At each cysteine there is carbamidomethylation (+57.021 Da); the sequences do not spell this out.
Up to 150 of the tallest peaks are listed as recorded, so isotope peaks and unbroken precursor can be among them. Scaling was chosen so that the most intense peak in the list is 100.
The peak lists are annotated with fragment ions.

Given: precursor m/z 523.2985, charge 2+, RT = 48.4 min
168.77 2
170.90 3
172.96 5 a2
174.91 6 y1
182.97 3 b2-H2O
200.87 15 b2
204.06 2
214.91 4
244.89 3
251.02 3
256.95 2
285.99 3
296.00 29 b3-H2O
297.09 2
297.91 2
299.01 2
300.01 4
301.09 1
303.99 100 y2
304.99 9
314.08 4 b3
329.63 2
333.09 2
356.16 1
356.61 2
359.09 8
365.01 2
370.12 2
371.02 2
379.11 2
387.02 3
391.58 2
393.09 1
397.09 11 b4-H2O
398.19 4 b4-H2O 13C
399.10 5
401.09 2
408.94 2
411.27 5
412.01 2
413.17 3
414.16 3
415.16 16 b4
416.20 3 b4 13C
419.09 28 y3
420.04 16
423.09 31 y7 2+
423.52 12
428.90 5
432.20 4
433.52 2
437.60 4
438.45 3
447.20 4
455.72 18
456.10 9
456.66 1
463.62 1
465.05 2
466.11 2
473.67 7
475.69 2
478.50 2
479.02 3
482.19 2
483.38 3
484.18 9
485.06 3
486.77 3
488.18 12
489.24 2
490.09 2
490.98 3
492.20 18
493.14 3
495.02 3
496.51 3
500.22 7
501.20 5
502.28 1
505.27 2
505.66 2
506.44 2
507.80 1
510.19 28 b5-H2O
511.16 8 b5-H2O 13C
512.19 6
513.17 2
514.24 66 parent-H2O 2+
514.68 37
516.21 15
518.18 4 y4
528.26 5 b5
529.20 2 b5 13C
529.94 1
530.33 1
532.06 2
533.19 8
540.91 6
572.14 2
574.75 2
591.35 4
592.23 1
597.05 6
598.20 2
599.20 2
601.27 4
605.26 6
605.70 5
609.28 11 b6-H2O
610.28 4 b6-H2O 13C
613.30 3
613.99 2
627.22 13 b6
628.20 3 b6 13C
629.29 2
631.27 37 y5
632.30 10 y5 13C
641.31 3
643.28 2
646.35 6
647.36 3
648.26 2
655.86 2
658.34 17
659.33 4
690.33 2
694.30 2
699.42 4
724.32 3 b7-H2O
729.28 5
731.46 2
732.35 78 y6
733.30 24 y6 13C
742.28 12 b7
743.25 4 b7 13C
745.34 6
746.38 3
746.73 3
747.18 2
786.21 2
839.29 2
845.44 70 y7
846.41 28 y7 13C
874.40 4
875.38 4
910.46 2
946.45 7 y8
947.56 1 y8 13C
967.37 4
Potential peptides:
- VTITLVDER [0.99]
Formula: C45H80N12O16
Theoretical neutral mass: 1044.5815 Da
Bonds covered: 8 of 8
Observed mass: 1044.582 Da
Residues whose order the peaks leave open: none

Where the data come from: Species of origin: Rhizobium cf. leguminosarum. Sample details: material: whole cell lysate; treatment: sulfoquinovose. The proteins were cleaved with trypsin. Acquisition details: instrument LTQ Orbitrap Elite, fragmentation CID. Low-resolution MS/MS; allow 0.5 m/z on fragment masses.